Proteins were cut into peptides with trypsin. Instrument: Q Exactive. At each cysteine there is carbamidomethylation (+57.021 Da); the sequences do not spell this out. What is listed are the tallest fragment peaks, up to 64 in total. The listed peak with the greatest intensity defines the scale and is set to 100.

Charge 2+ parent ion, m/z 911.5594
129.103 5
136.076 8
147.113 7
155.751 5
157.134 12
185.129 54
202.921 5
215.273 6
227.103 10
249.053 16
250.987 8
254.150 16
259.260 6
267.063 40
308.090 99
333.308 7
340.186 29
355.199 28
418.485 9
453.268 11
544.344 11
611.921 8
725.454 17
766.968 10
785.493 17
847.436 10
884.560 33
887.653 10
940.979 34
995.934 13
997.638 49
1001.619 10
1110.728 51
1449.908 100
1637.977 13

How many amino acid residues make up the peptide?
Residue count: 17.

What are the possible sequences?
{"IASTPEILLVQLGNLLK": "99%"}

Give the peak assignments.
129.10 = y1-H2O, 147.11 = y1, 157.13 = a2, 185.13 = b2, 227.10 = PE internal, 254.15 = b3-H2O, 340.19 = PEI internal, 355.20 = b4-H2O, 544.34 = y5, 725.45 = y13^2, 766.97 = y14-H2O^2, 785.49 = y7, 884.56 = y8, 997.64 = y9, 1110.73 = y10, 1449.91 = y13, 1637.98 = y15

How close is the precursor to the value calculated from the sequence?
Theoretical m/z 911.5560; mass error +3.7 ppm.